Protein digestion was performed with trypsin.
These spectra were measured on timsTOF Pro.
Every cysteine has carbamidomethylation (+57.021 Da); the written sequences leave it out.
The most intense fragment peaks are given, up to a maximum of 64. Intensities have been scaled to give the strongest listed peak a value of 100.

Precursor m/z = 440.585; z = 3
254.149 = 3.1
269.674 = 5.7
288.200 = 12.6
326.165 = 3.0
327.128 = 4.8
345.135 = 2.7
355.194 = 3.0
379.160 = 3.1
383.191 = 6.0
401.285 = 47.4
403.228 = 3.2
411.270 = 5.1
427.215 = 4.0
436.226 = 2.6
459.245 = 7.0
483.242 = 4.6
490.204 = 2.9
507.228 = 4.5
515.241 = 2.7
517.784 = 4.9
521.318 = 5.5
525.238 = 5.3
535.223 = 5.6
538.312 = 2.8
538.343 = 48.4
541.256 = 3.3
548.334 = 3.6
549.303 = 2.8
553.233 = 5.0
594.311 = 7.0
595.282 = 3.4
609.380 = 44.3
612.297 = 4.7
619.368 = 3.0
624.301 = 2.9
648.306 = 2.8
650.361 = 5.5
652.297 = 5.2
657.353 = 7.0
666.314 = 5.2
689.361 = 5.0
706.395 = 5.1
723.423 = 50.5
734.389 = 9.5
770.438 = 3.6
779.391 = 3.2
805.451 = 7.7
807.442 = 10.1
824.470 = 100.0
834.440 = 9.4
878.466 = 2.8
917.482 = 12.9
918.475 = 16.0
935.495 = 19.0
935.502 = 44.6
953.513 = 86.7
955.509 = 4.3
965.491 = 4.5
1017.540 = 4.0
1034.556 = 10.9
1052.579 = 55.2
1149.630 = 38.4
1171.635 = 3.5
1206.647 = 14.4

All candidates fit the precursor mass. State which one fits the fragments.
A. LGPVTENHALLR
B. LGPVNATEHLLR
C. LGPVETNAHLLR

Best fit: C

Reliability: confident
Ions assigned: 288.200 is y2 | 401.285 is y3 | 538.343 is y4 | 269.674 is y4(2+) | 609.380 is y5 | 723.423 is y6 | 824.470 is y7 | 953.513 is y8 | 1052.579 is y9 | 1149.630 is y10 | 1206.647 is y11 | 521.318 is y4-NH3 | 706.395 is y6-NH3 | 807.442 is y7-NH3 | 935.502 is y8-H2O | 517.784 is y9-H2O(2+) | 254.149 is internal GPV | 383.191 is internal GPVE | 427.215 is internal PVET | 436.226 is internal NAHL | 541.256 is internal PVETN | 612.297 is internal PVETNA